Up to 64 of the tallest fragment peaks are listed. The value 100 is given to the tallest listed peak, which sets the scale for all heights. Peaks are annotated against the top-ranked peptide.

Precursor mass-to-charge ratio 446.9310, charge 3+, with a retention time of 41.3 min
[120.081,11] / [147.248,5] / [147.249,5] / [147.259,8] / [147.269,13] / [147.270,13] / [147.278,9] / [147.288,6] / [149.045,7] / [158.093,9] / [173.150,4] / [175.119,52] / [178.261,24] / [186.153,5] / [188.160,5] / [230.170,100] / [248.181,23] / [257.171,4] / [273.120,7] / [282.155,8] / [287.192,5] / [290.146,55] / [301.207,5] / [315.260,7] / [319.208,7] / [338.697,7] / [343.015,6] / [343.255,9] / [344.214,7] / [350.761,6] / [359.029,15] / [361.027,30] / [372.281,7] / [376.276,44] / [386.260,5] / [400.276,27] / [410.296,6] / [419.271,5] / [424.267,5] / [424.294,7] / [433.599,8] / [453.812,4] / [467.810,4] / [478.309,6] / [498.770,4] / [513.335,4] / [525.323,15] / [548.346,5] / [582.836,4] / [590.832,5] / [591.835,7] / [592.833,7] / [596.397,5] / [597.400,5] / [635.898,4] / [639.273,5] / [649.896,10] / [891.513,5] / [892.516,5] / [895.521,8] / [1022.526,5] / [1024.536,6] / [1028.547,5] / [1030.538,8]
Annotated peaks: y(1) +R at 175.119 | y(2) +D at 290.146 | y(5) +FSD at 639.273 | y(6)++ +K(+229.16) at 498.770 | b(1) +(+229.16)-I at 343.255 | b(2)++ +K(+229.16) at 350.761 | b(3)++ +F at 424.294 | b(4)++ +S at 467.810 | b(5)++ +D at 525.323 | b(6)++ +D at 582.836 | y(1)-NH3 at 158.093 | y(2)-NH3 at 273.120 | a(1) at 315.260 | immonium F at 120.081 | cleaved tag at 230.170
Proposed sequence: (+229.16)-IK(+229.16)FSDDR [0.99]
PTMs: a TMT 6/10/11-plex tag on the N-terminus and a TMT 6/10/11-plex tag on K2
Chemical formula: C54[13C]8H101N13[15N]2O17
Precursor mass error: +0.2 ppm
Cleavages seen: 6 of 6
Precursor neutral mass: 1337.771 Da
Order not fixed by the main ion series: none

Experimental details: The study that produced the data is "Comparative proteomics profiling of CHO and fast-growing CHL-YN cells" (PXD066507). The sample was obtained from Cricetulus griseus. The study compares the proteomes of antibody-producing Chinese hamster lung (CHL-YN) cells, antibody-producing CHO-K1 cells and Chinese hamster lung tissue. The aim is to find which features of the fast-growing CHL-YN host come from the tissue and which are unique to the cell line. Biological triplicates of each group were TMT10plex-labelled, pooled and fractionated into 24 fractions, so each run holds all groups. Conditions of this sample: tmt channels: CHO-K1-IgG cells, CHL-YN-IgG cells, lung tissue (triplicates); fraction: 12. Proteins were proteolysed with trypsin. Mass spectrometer: Orbitrap Fusion Lumos. Fragmentation method: HCD.